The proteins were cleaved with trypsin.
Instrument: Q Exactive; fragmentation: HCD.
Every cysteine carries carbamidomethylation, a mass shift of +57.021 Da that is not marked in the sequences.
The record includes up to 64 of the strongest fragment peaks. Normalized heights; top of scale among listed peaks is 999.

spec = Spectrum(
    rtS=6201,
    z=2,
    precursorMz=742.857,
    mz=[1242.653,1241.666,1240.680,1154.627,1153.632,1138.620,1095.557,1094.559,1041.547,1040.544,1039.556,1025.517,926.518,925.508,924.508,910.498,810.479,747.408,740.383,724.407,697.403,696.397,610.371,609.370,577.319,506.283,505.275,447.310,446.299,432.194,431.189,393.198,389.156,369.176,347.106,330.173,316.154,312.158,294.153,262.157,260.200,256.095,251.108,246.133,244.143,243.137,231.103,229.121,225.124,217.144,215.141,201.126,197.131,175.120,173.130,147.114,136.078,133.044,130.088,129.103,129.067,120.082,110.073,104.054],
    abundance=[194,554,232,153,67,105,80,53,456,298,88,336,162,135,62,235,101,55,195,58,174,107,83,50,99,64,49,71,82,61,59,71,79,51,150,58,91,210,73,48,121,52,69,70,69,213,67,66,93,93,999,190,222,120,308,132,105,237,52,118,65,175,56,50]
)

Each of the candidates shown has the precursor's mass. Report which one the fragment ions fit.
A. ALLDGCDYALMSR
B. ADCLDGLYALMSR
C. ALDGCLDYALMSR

The peptide is ADCLDGLYALMSR (B). Ion matches (b and y): 5 for A, 8 for B and 5 for C.

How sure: 99%
Identified fragments:
m/z 175.120: y1 +R
m/z 262.157: y2 +S
m/z 393.198: y3 +M
m/z 506.283: y4 +L
m/z 577.319: y5 +A
m/z 740.383: y6 +Y
m/z 910.498: y8 +GL
m/z 1025.517: y9 +D
m/z 1138.620: y10 +L
m/z 347.106: b3 +ADC
m/z 244.143: y2-H2O
m/z 104.054: Imm-M
m/z 133.044: Imm-C(cam)
m/z 136.078: Imm-Y